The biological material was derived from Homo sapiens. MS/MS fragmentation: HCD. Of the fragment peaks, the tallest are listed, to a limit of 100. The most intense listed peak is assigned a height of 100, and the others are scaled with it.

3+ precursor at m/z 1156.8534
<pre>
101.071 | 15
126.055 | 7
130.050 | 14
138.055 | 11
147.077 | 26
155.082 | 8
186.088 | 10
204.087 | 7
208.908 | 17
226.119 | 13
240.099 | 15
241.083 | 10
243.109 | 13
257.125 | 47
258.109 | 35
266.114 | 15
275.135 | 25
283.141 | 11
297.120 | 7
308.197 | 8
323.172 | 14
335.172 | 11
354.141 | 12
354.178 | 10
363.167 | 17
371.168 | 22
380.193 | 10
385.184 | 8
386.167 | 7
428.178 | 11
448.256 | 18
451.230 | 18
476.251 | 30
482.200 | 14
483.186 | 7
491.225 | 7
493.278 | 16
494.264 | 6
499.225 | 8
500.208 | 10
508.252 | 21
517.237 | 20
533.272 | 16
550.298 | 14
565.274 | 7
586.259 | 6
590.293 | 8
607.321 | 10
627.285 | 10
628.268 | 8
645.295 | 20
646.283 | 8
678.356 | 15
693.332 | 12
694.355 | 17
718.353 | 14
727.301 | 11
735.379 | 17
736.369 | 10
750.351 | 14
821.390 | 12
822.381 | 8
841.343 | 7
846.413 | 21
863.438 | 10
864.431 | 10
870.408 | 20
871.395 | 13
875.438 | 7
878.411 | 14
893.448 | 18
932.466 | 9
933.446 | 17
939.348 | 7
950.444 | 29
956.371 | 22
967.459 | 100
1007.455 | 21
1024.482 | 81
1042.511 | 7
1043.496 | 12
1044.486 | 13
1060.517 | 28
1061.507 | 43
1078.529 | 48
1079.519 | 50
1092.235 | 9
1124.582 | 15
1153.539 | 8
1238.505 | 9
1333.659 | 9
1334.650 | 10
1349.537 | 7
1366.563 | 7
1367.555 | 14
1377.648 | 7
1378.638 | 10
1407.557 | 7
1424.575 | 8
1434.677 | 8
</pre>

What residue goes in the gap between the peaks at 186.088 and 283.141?
Subtraction gives 97.053, which matches the residue mass of proline (P) (97.053).

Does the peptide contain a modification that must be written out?
None.

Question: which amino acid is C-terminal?
Glutamine, written Q.

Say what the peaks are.
y1 +Q: 147.077
y2 +Q: 275.135
y5 +GGQ: 517.237
y6 +Q: 645.295
y8 +PQ: 870.408
y9 +P: 967.459
y10 +G: 1024.482
y13 +PQQ: 1377.648
y14 +G: 1434.677
b2 +QG: 186.088
b3 +P: 283.141
b4 +P: 380.193
b5 +L: 493.278
b6 +G: 550.298
b7 +G: 607.321
b8 +Q: 735.379
b9 +Q: 863.438
b11 +SQ: 1078.529
b14 +PSA: 1333.659
y1-NH3: 130.050
y2-H2O: 257.125
y2-NH3: 258.109
y3-H2O: 385.184
y3-NH3: 386.167
y5-NH3: 500.208
y6-NH3: 628.268
y10-NH3: 1007.455
b3-NH3: 266.114
b4-NH3: 363.167
b5-NH3: 476.251
b6-NH3: 533.272
b7-NH3: 590.293
b8-NH3: 718.353
b9-NH3: 846.413
b10-H2O: 932.466
b10-NH3: 933.446
b11-H2O: 1060.517
b11-NH3: 1061.507
a1: 101.071
int. GP: 155.082
int. QP: 226.119
int. NQ: 243.109
int. PPL: 308.197
int. PPQ: 323.172
int. PQQ: 354.178
int. GGQQ: 371.168
int. PSAGD: 428.178
int. PPQQ: 451.230
int. PQQGP: 508.252
int. PPQQGG: 565.274

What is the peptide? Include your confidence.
{"QGPPLGGQQSQPSAGDGNQDDGPQQGPPQQGGQQQ": "high"}

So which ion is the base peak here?
m/z 967.459 is labelled y9, which refers to the last 9 residues (PPQQGGQQQ), charge 1+.

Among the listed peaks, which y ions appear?
y1, y2, y5, y6, y8, y9, y10, y13 and y14.

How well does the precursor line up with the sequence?
The deviation from the calculated m/z of 1156.8514 is +1.8 ppm.

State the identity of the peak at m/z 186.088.
m/z: 186.088 | Ion: b2 | Description: the first 2 residues (QG), charge 1+